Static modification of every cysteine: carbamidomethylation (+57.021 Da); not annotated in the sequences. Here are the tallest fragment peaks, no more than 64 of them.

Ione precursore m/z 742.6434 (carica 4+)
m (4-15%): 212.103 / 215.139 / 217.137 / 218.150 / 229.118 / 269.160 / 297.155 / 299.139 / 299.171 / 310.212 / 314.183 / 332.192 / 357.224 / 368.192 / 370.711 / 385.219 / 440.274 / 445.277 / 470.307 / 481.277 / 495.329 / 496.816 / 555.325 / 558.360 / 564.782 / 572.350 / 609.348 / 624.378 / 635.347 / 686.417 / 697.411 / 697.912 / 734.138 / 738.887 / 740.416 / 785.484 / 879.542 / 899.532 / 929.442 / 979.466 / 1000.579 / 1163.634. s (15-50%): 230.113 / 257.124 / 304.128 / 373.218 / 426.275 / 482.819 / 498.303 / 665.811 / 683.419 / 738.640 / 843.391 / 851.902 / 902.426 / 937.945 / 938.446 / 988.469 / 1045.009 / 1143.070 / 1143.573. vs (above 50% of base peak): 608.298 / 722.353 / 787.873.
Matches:
#1 KANALGKPVITATQMLDSMQENPRPTR (prob. 99%)
Formula: C125H215N39O40S2
Calculated mass: 2966.5430 Da
Error: +0.5 ppm
Matched intensity: 81%
Backbone bonds with an ion: 17 of 26
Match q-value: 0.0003
Measured neutral mass: 2966.544 Da
Ion assignments: internal NP (212.103); internal IT (215.139); internal LD (229.118); internal TQ (230.113); internal ANA (257.124); b6-H2O^2 (269.160); b3-NH3 (297.155); internal NAL (299.171); internal PVI (310.212); b3 (314.183); a4 (357.224); b4-NH3 (368.192); y6^2 (370.711); y3 (373.218); b4 (385.219); b9^2 (440.274); a5 (470.307); b5-NH3 (481.277); b10^2 (496.816); b5 (498.303); b6 (555.325); y9^2 (564.782); y10^2 (608.298); y5-NH3 (609.348); b13-H2O^2 (624.378); y11^2 (665.811); b7 (683.419); b14^2 (697.411); b14^2 M+1 (697.912); y12^2 (722.353); y6 (740.416); y13^2 (787.873); y14-NH3^2 (843.391); y14^2 (851.902); b9 (879.542); y15^2 (902.426); y16^2 (937.945); y16^2 M+1 (938.446); y17-H2O^2 (979.466); y17^2 (988.469); y18^2 (1045.009); y20^2 (1143.070); y20^2 M+1 (1143.573)

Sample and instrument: Digest: trypsin. Acquired on Q Exactive with HCD.